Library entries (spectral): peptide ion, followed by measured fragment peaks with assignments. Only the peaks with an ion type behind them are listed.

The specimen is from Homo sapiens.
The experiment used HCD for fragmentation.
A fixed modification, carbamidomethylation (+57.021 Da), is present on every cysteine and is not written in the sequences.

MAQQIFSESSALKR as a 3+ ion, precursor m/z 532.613
120.081 : 81 = imm(F)
175.090 : 60 = a2
175.119 : 45 = y1
189.087 : 10 = int SE-CO
200.103 : 21 = int AQ
203.085 : 29 = b2
207.113 : 13 = int FS-CO
214.155 : 25 = int QI-CO
217.082 : 10 = int SE
217.097 : 8 = int FS-H2O
235.108 : 13 = int FS
242.150 : 13 = int QI
257.124 : 23 = int QQ
303.214 : 14 = y2
328.161 : 21 = int AQQ
331.143 : 19 = b3
331.203 : 17 = y6 2+
386.718 : 8 = y7-H2O 2+
416.298 : 18 = y3
439.240 : 23 = y8 2+
459.201 : 15 = b4
487.334 : 24 = y4
512.775 : 30 = y9 2+
572.287 : 8 = b5
574.367 : 31 = y5
624.340 : 9 = y11-H2O 2+
624.835 : 13 = y11-NH3 2+
661.399 : 83 = y6
688.368 : 14 = y12-H2O 2+
790.442 : 43 = y7
859.461 : 12 = y8-H2O
877.473 : 100 = y8
1024.542 : 96 = y9
1137.626 : 33 = y10
1265.685 : 11 = y11
Confidence in the match: confident

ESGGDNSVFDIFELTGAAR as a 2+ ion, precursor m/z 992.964
158.092 : 2 = y1-NH3
175.119 : 14 = y1
199.070 : 5 = b2-H2O
202.082 : 6 = int NS
230.076 : 10 = int DN
246.155 : 6 = y2
256.092 : 2 = b3-H2O
277.119 : 2 = int FE
287.099 : 2 = int GDN
299.097 : 3 = int DNS-H2O
301.150 : 2 = int NSV
313.114 : 7 = b4-H2O
317.110 : 9 = int DNS
344.121 : 6 = int GGDN
374.212 : 20 = y4
428.141 : 12 = b5-H2O
446.150 : 2 = b5
475.261 : 21 = y5
542.184 : 7 = b6-H2O
543.170 : 5 = b6-NH3
560.194 : 2 = b6
588.346 : 22 = y6
629.216 : 15 = b7-H2O
630.204 : 5 = b7-NH3
647.232 : 6 = b7
717.387 : 21 = y7
729.274 : 2 = b8-NH3
746.294 : 2 = b8
864.456 : 52 = y8
977.535 : 35 = y9
1092.566 : 49 = y10
1239.633 : 100 = y11
1338.700 : 25 = y12
1425.732 : 19 = y13
1539.783 : 10 = y14
Confidence in the match: confident